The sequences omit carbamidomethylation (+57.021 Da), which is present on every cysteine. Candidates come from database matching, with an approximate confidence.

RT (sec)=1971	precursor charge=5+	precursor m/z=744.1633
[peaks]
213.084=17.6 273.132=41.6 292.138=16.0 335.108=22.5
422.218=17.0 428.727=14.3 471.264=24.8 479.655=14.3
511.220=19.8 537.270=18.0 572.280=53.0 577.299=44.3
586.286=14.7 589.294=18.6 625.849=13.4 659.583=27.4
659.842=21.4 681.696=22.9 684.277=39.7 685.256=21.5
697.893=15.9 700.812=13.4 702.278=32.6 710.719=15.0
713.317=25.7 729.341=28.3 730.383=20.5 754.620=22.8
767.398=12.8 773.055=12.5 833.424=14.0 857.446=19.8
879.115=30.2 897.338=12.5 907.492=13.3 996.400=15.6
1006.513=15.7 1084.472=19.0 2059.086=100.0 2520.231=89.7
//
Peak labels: 572.280 y5 | 471.264 y9++ | 577.299 y11++ +PD | 697.893 y13++ +LK | 2059.086 y20 | 2520.231 y25 | 702.278 b6 | 1084.472 b10 | 684.277 b6-H2O | 685.256 b6-NH3 | 897.338 b8-NH3 | 996.400 b9-NH3 | 273.132 a2
First choice: NWNDTAPDVAIGM[+15.9949]EGAPGHQASSLKPDGALKPQGDR (strong, 90%)
Modified residues: oxidation on M13
Chemical formula: C157H246N48O55S
Intensity explained: 50%
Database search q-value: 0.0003
Source protein: Phosphoesterase (CCNA_01190, A0A0H3C7I9)
Organism: Caulobacter vibrioides
Precursor neutral mass: 3715.780 Da

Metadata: The sample is from Caulobacter vibrioides NA1000. The peptides result from digestion with trypsin. For these measurements the instrument was timsTOF Pro.